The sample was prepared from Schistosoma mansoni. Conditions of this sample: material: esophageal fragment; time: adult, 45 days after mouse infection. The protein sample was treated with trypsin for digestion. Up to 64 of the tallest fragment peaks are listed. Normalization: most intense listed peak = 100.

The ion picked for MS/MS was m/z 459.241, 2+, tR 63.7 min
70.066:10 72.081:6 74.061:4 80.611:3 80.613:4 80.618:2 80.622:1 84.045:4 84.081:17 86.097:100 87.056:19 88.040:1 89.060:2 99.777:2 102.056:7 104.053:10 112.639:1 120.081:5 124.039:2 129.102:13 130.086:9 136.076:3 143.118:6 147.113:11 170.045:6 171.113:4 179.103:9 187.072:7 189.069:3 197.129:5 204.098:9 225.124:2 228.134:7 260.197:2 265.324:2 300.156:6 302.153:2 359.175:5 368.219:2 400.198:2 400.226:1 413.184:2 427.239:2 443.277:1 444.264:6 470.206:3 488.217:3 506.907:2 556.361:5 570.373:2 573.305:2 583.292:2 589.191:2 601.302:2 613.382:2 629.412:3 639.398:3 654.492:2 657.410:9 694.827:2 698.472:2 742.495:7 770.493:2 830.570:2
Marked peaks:
| m/z | ion |
|---|---|
| 84.045 | imm(E-18) |
| 86.097 | imm(L/I) |
| 87.056 | imm(N) |
| 102.056 | imm(E) |
| 104.053 | imm(M) |
| 187.072 | y2-17 |
| 189.069 | b2 |
| 204.098 | y2 |
| 228.134 | internal GIG |
| 300.156 | y3-17 |
| 302.153 | b3 |
| 359.175 | b4 |
| 573.305 | a6 |
| 583.292 | b6-18 |
| 601.302 | b6 |
First choice: MGIGLELNA (very strong)
PTMs: none
Molecular formula: C39H68N10O13S
Theoretical neutral mass: 916.4688 Da
Share of listed intensity explained: 48%
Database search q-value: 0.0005
Source protein: Voltage-dependent anion-selective channel protein 1 (G4VN15)
Position in protein: 272-280
Precursor neutral mass: 916.467 Da